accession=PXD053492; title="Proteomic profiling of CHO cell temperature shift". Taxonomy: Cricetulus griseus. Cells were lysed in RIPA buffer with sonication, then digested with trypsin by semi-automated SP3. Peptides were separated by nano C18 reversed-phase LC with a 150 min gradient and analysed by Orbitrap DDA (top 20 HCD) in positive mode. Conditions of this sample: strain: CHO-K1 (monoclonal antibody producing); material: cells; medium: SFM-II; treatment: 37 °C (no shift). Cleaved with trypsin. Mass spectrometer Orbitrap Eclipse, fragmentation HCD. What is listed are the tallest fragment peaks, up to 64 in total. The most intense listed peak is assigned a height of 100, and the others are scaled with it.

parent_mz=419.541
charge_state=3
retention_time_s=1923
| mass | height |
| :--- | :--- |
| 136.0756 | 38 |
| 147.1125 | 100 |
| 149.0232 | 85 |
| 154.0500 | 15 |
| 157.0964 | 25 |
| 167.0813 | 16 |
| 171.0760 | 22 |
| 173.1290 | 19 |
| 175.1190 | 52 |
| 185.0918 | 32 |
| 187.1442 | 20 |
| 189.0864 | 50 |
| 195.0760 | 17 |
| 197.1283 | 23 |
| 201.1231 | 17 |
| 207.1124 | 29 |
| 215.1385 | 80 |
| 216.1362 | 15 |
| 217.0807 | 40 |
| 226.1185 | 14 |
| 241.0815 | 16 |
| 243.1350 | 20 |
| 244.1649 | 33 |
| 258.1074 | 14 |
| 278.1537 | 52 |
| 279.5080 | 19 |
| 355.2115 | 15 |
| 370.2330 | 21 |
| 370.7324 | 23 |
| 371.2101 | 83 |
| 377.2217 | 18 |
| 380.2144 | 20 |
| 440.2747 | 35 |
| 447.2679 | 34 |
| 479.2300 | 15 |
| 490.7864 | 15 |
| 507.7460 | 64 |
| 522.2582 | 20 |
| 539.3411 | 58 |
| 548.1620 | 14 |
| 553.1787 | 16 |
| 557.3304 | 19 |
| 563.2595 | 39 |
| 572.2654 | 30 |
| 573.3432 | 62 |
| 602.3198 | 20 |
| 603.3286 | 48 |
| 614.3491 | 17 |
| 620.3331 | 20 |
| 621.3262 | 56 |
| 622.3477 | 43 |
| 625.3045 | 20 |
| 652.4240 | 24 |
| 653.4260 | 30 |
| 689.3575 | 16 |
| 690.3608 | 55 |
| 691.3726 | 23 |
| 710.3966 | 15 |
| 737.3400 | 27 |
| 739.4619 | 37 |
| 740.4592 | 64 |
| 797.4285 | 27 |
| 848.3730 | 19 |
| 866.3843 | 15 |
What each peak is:
147.1125 → y1 +K
278.1537 → y2 +M
377.2217 → y3 +V
573.3432 → y5 +PV
710.3966 → y6 +H
797.4285 → y7 +S
479.2300 → y8++ +C[Carbamidomethyl]
507.7460 → y9++ +G
572.2654 → y10++ +E
243.1350 → b2 +LE
563.2595 → y10-H2O++
215.1385 → a2
Possible peptides: {"LEGC[Carbamidomethyl]SHPVVMK": "99%"}
PTMs: carbamidomethylation on C4; Chemical formula: C53H89N15O16S2; Monoisotopic mass: 1255.6053 Da; Bond coverage: 9 of 10